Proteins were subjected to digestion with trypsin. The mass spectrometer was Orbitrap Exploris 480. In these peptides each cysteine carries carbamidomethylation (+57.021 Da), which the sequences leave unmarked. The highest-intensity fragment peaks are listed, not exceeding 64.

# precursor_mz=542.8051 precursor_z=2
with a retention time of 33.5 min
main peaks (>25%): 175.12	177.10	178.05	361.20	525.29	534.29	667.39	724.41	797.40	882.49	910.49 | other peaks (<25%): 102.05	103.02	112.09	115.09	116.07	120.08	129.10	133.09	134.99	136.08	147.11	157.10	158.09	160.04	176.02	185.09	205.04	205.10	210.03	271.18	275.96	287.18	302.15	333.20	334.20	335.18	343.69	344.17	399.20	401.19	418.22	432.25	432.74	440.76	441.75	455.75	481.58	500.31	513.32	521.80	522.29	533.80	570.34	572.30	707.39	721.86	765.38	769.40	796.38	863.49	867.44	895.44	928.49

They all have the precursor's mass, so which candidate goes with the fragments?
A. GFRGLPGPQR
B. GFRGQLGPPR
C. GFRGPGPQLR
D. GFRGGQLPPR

It is C, GFRGPGPQLR. Matching the b and y ions to the spectrum gives 10 for A, 10 for B, 16 for C and 11 for D.

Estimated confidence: 0.99
Ions assigned: {"724.41": "y7", "175.12": "y1", "534.29": "p-NH3(2+)", "177.10": "a2", "667.39": "y6", "797.40": "b8", "910.49": "b9", "361.20": "b3", "882.49": "a9", "863.49": "y8-NH3", "120.08": "F immonium", "432.25": "y8-NH3(2+)", "572.30": "b6", "533.80": "p-H2O(2+)", "205.10": "b2", "399.20": "b8(2+)", "271.18": "y2-NH3", "112.09": "R-NH3 immonium", "513.32": "y4", "158.09": "y1-NH3", "440.76": "y8(2+)", "418.22": "b4", "455.75": "b9(2+)", "401.19": "b4-NH3", "344.17": "b3-NH3", "570.34": "y5", "707.39": "y7-NH3", "334.20": "y6(2+)", "335.18": "b7(2+)", "333.20": "a3"}